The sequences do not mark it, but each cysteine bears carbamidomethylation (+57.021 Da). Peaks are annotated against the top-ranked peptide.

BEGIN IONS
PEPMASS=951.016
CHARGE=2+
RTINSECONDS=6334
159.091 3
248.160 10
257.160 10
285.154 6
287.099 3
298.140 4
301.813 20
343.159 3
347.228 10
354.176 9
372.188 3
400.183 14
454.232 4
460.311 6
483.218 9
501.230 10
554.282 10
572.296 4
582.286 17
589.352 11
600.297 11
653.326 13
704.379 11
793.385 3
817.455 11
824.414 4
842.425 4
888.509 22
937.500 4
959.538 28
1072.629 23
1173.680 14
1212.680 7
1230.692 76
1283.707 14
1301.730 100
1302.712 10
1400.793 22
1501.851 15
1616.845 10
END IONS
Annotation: y2 +TK 248.16, y3 +V 347.23, y4 +I 460.31, y5 +E 589.35, y6 +D 704.38, y7 +L 817.46, y8 +A 888.51, y9 +A 959.54, y10 +L 1072.63, y11 +T 1173.68, y12 +G 1230.69, y13 +A 1301.73, y14 +V 1400.79, y15 +T 1501.85, y16 +D 1616.85, b4 285.15, b5 +D 400.18, b6 +T 501.23, b7 +V 600.30, y12-18 1212.68, y13-18 1283.71, b6-18 483.22, b7-18 582.29, b8-18 653.33, a4 257.16, a5 372.19, int GGLD 343.16
Ranking:
1. GGGLDTVAGTLAALDEIVTK (near certain)
Modifications: none
Formula: C82H141N21O30
Explained intensity: 85%
Cleavages seen: 15 of 19
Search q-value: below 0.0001
Source protein: protein disulfide-isomerase (SMACR_02589, A0A8S8ZYZ5)
Taxon: Sordaria macrospora

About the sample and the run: Material from Sordaria macrospora was analysed. Sample conditions: strain: R19027 (wild type); genotype: wild type; genome: PRJNA391581; material: mycelium; time: 7 days; medium: BMM liquid medium; method: trypsin digestion, pH 8. Protease: trypsin.